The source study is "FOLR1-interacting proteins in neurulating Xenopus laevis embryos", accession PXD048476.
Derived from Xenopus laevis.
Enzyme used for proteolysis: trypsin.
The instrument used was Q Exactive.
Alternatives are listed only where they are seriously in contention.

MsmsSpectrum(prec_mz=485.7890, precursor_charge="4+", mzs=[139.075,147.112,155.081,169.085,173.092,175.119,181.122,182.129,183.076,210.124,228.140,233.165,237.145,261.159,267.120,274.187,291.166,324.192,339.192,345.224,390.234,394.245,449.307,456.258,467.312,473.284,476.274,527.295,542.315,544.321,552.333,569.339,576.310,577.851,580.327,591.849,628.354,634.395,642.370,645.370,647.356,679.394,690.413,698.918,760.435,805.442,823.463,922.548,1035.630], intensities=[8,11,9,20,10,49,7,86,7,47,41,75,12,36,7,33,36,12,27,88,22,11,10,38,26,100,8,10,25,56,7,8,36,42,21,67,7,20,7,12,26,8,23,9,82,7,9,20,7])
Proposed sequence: FLGDKKPPTVVITAQAVR
Confidence in the match: 99%
PTMs: none; Calculated monoisotopic mass: 1939.1255 Da; Precursor error: +0.7 ppm; Explained intensity: 52%; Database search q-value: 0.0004; Neutral mass: 1939.127 Da
Marked peaks: 175.119 y1 | 274.187 y2 | 345.224 y3 | 473.284 y4 | 237.145 y4(2+) | 544.321 y5 | 645.370 y6 | 577.851 y11(2+) | 690.413 y13(2+) | 261.159 b2 | 542.315 b10(2+) | 591.849 b11(2+) | 698.918 b13(2+) | 456.258 y4-NH3 | 527.295 y5-NH3 | 569.339 y11-NH3(2+) | 233.165 a2 | 155.081 int. TA-H2O | 173.092 int. TA